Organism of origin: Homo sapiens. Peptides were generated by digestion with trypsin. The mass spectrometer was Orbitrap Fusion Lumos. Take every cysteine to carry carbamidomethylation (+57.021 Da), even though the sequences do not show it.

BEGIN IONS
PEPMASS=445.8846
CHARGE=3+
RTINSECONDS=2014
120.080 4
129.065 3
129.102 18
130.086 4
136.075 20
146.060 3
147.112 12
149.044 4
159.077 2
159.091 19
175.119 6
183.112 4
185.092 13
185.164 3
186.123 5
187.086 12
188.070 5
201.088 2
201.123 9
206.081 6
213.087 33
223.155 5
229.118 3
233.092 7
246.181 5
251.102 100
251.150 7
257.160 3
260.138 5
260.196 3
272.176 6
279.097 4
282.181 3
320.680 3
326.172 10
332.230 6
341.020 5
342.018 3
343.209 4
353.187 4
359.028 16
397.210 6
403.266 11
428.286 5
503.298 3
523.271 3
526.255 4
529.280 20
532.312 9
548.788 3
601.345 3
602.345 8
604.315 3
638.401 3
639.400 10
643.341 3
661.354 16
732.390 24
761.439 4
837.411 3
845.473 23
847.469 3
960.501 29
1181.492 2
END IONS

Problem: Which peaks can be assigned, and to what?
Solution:
- a2+, 251.102
- internal-PD, 213.087
- y9+, 960.501
- y7+, 732.390
- y8+, 845.473
- y10++, 529.280
- immonium Y, 136.075
- y1-H2O+, 129.102
- y6+, 661.354
- internal-PD-CO, 185.092
- y1+, 147.112
- y4+, 403.266
- internal-PDL, 326.172
- internal-DL-CO, 201.123
- y5+, 532.312
- y3+, 332.230
- internal-PDLA, 397.210
- internal-GK, 186.123
- internal-PDLAE, 526.255
- y10+++, 353.187
- b2+, 279.097
- y1-NH3+, 130.086
- internal-AGK, 257.160
- y6-H2O+, 643.341
- internal-DL, 229.118
- internal-AG, 129.065
- internal-AE, 201.088

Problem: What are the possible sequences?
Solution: DYPDLAEEAGKK (99%)